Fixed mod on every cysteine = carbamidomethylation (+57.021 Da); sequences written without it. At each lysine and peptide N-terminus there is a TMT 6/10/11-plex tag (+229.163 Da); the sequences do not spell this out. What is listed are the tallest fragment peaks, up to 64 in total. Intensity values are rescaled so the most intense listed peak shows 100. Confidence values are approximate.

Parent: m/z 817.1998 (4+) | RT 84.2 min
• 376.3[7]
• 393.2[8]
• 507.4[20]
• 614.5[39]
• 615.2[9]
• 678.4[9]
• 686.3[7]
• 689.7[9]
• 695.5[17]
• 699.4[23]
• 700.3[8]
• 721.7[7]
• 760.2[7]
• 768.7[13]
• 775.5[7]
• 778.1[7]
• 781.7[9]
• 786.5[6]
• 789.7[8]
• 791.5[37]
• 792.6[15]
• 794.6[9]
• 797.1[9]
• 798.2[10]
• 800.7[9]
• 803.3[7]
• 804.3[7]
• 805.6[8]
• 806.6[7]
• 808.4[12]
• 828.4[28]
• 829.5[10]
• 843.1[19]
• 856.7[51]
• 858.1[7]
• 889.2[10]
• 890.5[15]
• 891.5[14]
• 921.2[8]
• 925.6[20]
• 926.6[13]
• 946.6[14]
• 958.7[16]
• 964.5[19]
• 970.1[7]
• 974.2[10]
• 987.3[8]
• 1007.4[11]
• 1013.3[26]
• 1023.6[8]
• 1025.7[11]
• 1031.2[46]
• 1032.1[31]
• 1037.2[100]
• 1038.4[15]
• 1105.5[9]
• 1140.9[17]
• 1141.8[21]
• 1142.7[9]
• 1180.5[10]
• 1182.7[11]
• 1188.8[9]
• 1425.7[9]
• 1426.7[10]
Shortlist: no reliable match
Measured neutral mass: 3264.770 Da

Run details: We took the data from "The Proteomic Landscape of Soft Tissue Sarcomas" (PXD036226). Sampled organism(s): Homo sapiens. FFPE deparaffinisation, heat lysis, FASP trypsin digestion, TMT 11-plex labelling with pooled reference (131C), high-pH reversed-phase fractionation into 10 fractions, nanoLC on C18 50 cm, Orbitrap Fusion Lumos SPS-MS3. Digestion was done with trypsin. The instrument in this experiment was Orbitrap Fusion Lumos; ions were fragmented by CID. MS2 resolution: low (0.5 m/z tolerance).